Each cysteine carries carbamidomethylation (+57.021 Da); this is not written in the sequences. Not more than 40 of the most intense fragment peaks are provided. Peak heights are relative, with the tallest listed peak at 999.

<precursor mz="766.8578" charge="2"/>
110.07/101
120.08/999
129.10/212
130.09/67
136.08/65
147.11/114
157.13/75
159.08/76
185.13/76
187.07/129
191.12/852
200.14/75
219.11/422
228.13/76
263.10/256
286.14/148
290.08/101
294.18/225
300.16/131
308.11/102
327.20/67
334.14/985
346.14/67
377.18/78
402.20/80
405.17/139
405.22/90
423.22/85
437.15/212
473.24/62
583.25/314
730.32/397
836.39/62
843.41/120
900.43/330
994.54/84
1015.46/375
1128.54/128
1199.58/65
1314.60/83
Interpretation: AFDALDGIFCEFK [confident]
Molecular formula: C71H101N15O21S; Calculated mass: 1531.7017 Da; Explained intensity: 88%; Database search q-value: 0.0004
Assigned peaks: {"147.11": "y1", "294.18": "y2", "423.22": "y3", "583.25": "y4", "730.32": "y5", "843.41": "y6", "900.43": "y7", "1015.46": "y8", "1128.54": "y9", "1199.58": "y10", "1314.60": "y11", "219.11": "b2", "334.14": "b3", "129.10": "y1-18", "130.09": "y1-17", "405.22": "y3-18", "191.12": "a2", "157.13": "internal AL-28", "159.08": "internal DA-28", "185.13": "internal AL", "187.07": "internal DA", "263.10": "internal FD", "286.14": "internal LDG", "290.08": "internal CE", "300.16": "internal DAL", "308.11": "internal FC", "437.15": "internal FCE", "120.08": "imm(F)"}

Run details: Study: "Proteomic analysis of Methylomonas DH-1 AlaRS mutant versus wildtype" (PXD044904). Source species: Methylomonas sp. Proteolysis: trypsin. Instrument: Q Exactive Plus, HCD.